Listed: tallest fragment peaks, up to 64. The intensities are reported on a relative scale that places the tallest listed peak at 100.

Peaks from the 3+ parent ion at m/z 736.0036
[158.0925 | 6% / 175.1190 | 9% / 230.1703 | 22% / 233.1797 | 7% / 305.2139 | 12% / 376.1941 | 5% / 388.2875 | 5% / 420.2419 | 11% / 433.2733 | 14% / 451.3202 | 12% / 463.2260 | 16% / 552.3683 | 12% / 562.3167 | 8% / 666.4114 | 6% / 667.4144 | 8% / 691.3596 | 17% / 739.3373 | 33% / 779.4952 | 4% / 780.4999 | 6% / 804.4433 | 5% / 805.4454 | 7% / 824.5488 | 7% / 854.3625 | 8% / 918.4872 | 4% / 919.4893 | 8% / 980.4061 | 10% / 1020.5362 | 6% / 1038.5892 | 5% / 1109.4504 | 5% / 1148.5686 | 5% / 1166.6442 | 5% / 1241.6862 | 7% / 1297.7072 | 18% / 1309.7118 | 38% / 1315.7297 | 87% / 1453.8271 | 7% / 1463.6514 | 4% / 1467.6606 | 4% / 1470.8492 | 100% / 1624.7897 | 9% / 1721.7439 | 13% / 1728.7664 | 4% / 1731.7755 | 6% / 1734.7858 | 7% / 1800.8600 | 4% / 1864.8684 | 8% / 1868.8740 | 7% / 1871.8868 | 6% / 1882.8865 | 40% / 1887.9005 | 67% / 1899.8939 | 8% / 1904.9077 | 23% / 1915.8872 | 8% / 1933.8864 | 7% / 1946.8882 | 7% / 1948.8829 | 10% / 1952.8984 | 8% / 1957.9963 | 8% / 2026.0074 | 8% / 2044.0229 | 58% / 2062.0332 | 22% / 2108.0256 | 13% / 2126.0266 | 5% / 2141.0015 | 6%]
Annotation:
| m/z | ion |
|---|---|
| 739.3373 | y7 |
| 463.2260 | y5 |
| 305.2139 | tag ion |
| 420.2419 | b1 |
| 980.4061 | y10-H3PO4 |
| 175.1190 | y1 |
| 854.3625 | y8 |
| 824.5488 | a2 |
| 158.0925 | y1-NH3 |
| 1109.4504 | y11-H3PO4 |
| 376.1941 | y4 |
| 1467.6606 | b7 |
Assignment: [TMTpro]-DK[TMTpro]M[Oxidation]EGS[Phospho]DFESSGGR
Probability: 90%
Formula: C75[13C]14H143N20[15N]4O36PS; Explained intensity: 14%; Cleavages seen: 6 of 13; From protein: Inhibitor of growth protein 5 (ING5, Q8WYH8); Location: 113-126; Organism: Homo sapiens; Order not shown by the fragments: K2-S6, F8-E9, S11-G13

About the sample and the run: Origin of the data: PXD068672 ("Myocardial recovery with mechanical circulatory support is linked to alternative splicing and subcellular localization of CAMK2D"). The sample was obtained from Homo sapiens. Recorded for this sample: material: left ventricular myocardium. Digestion was done with trypsin. Acquisition instrument: Q Exactive HF-X. Multiply charged fragments may be listed at their singly charged m/z, since the data were charge-deconvoluted.